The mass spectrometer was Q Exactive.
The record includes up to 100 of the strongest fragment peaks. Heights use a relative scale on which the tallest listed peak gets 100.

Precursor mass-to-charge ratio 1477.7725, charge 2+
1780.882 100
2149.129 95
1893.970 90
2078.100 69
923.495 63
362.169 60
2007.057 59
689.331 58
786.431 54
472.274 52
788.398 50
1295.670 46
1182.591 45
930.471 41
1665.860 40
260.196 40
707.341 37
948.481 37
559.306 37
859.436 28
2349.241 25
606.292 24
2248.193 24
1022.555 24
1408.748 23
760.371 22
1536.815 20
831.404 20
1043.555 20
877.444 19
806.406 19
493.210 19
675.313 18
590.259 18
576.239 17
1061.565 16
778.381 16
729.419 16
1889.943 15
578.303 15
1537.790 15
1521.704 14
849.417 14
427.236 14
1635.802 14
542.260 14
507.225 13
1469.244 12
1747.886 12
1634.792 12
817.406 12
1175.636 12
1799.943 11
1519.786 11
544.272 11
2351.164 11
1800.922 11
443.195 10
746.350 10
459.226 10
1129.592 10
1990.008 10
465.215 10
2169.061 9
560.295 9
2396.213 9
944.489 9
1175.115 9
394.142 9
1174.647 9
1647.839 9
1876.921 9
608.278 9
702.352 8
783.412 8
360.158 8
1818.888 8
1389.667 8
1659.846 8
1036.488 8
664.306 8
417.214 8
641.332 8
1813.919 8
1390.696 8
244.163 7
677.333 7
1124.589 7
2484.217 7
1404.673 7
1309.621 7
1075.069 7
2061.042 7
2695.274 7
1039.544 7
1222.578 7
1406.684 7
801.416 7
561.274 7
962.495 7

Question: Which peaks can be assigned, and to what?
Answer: y2 +IK = 260.196 | y4 +PD = 472.274 | y5 +S = 559.306 | y7 +GL = 729.419 | y8 +G = 786.431 | y9 +H = 923.495 | y10 +V = 1022.555 | y11 +C[Carbamidomethyl] = 1182.591 | y12 +L = 1295.670 | y13 +I = 1408.748 | y14 +Q = 1536.815 | y15 +E = 1665.860 | y16 +D = 1780.882 | y17 +I = 1893.970 | y18 +L = 2007.057 | y19 +A = 2078.100 | y19^2+ = 1039.544 | y20 +A = 2149.129 | y20^2+ = 1075.069 | y21 +V = 2248.193 | y21^2+ = 1124.589 | y22 +T = 2349.241 | y22^2+ = 1175.115 | b3 +VFD = 362.169 | b4 +M = 493.210 | b5 +L = 606.292 | b6 +T = 707.341 | b7 +V = 806.406 | b8 +A = 877.444 | b9 +A = 948.481 | b10 +L = 1061.565 | b11 +I = 1174.647 | b15 = 1659.846 | b22 = 2396.213 | y14-17 = 1519.786 | y15-18 = 1647.839 | y17-17 = 1876.921 | y18-17 = 1990.008 | y19-17 = 2061.042 | b6-18 = 689.331 | b7-18 = 788.398 | b8-18 = 859.436 | b9-18 = 930.471 | b10-18 = 1043.555 | a4 = 465.215 | a5 = 578.303 | precursor-17^2+ = 1469.244 | DML internal = 360.158 | FDM internal = 394.142 | FDML internal = 507.225 | y22^2+ 13C = 1175.636

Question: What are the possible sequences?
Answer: VFDMLTVAALIDEQILC[Carbamidomethyl]VHGGLSPDIK - very strong

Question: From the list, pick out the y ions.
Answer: y2, y4, y5, y7, y8, y9, y10, y11, y12, y13, y14, y15, y16, y17, y18, y19, y20, y21 and y22.

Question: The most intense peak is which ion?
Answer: m/z 1780.882 is labelled y16, which refers to the last 16 residues (DEQILCVHGGLSPDIK), charge 1+.